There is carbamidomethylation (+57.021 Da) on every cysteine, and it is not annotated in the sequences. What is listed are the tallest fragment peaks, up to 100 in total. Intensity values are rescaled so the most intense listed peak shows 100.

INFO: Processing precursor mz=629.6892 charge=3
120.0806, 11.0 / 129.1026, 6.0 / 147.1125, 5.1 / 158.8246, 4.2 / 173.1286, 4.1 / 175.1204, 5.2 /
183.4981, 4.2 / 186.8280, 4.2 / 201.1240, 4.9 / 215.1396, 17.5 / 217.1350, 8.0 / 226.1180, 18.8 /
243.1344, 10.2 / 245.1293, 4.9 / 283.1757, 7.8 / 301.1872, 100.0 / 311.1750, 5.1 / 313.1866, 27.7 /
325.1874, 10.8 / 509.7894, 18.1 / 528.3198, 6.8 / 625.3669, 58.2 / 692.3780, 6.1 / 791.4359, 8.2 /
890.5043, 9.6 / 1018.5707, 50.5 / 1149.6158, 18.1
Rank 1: LEALQHVVQMLPGAVPGK [very high, 99%]
Elemental formula: C85H143N23O23S
Monoisotopic mass: 1886.0448 Da
Error: +0.5 ppm
Explained intensity: 87%
Backbone bonds with an ion: 10 of 17
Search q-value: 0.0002
Neutral mass: 1886.046 Da
Ions assigned: 129.1026 y1-H2O; 147.1125 y1; 215.1396 a2; 226.1180 int PGA; 243.1344 b2; 283.1757 y3-H2O; 301.1872 y3; 313.1866 y7++; 325.1874 int PGAV; 509.7894 b9++; 528.3198 y6; 625.3669 y7; 692.3780 b6; 791.4359 b7; 890.5043 b8; 1018.5707 b9; 1149.6158 b10

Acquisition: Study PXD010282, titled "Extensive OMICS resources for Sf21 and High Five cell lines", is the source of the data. The study's record names Spodoptera frugiperda and Trichoplusia ni. Conditions of this sample: strain: High Five; material: cells; extract: tryptic peptides, high pH reversed-phase prefractionated; method: MaxQuant Andromeda peak list, HCD FTMS. Digestion was done with trypsin. The software merged each recognised isotope cluster into one peak at charge 1.